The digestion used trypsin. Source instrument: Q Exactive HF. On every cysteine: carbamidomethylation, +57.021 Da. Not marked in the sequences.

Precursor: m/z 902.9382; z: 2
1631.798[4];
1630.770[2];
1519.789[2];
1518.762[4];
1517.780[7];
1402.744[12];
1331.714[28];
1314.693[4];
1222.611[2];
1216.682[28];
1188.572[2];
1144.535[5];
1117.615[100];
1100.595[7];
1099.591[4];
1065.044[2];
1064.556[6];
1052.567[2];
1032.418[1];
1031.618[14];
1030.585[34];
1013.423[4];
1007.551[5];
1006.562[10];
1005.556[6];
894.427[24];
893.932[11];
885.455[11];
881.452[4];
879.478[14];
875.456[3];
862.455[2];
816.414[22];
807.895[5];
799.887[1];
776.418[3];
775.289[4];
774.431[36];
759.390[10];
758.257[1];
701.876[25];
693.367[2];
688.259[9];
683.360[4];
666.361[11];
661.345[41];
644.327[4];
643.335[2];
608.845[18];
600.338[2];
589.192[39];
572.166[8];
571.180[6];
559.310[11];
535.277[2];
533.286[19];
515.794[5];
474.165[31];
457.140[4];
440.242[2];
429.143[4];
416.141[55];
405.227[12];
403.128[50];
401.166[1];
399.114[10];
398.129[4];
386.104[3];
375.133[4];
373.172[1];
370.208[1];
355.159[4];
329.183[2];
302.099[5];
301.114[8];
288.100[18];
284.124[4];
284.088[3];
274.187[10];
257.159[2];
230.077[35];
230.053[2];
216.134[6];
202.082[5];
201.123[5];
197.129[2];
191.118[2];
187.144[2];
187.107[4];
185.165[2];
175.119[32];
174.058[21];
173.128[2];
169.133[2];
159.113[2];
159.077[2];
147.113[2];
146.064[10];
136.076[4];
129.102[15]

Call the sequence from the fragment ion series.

The precursor's neutral mass is 1803.862 Da, given m/z 902.9382 and charge 2+.

y ions: C-terminus first, starting mass water plus a proton (19.018):
y1 175.119: +156.101 = R
y2 274.187: +99.068 = V
y3 405.227: +131.040 = M
y4 533.286: +128.059 = Q
y5 661.345: +128.059 = Q
y6 774.431: +113.086 = L/I
y8 1030.585: +256.154 = maybe K + Q; order not shown
y9 1117.615: +87.030 = S
y10 1216.682: +99.067 = V
y11 1331.714: +115.032 = D
y12 1402.744: +71.030 = A
y13 1517.780: +115.036 = D
Gap between the last y ion and the whole peptide (MH+): 287.09 = unidentified residues

Beginning at a proton (1.007), read the b ions from the N-terminus:
b1 174.058: +173.051 = M with the terminal +42.01
b2 288.100: +114.042 = N
b3 403.128: +115.028 = D
b4 474.165: +71.037 = A
b5 589.192: +115.027 = D
b6 688.259: +99.067 = V
b7 775.289: +87.030 = S
b ion 1144.535: +369.246 = unidentified residues
b ion 1630.770: +486.235 = unidentified residues
From the final b ion to the full peptide (MH+, water subtracted): 156.09 = R

That gives [Acetyl]-MNDADVS[gap 256.154]LQQMVR; these steps do not settle the rest. L is written for L/I.

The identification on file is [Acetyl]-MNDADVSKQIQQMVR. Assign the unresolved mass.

KQ accounts for the 256.154 gap (calc. 256.154).
Whole peptide: calculated 1803.861 Da, measured 1803.862.

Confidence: 99%
Labelled peaks: a1+ at 146.06, int VS-CO at 159.11, b1+ at 174.06, y1+ at 175.12, int VS at 187.11, int ND-CO at 202.08, int SK at 216.13, int ND at 230.08, y2-NH3+ at 257.16, y2+ at 274.19, b2+ at 288.10, int NDA at 301.11, int DAD at 302.10, int QIQ at 370.21, int ADVS at 373.17, a3+ at 375.13, b3-NH3+ at 386.10, int DADV at 401.17, b3+ at 403.13, y3+ at 405.23, int NDAD at 416.14, b4-NH3+ at 457.14, b4+ at 474.17, y8++ at 515.79, y4+ at 533.29, y9++ at 559.31, b5-H2O+ at 571.18, b5-NH3+ at 572.17, b5+ at 589.19, y10-NH3++ at 600.34, y10++ at 608.85, y5+ at 661.35, y11++ at 666.36, b6+ at 688.26, y12-NH3++ at 693.37, y12++ at 701.88, y13++ at 759.39, y6+ at 774.43, b7+ at 775.29, y14-NH3++ at 807.90, y14++ at 816.41, y7-NH3+ at 885.46, parent-H2O++ at 893.93, parent-NH3++ at 894.43, y8+ at 1030.59, y9-NH3+ at 1100.60, y9+ at 1117.62, b10+ at 1144.54, y10+ at 1216.68, y11-NH3+ at 1314.69, y11+ at 1331.71, y12+ at 1402.74, y13+ at 1517.78, b14+ at 1630.77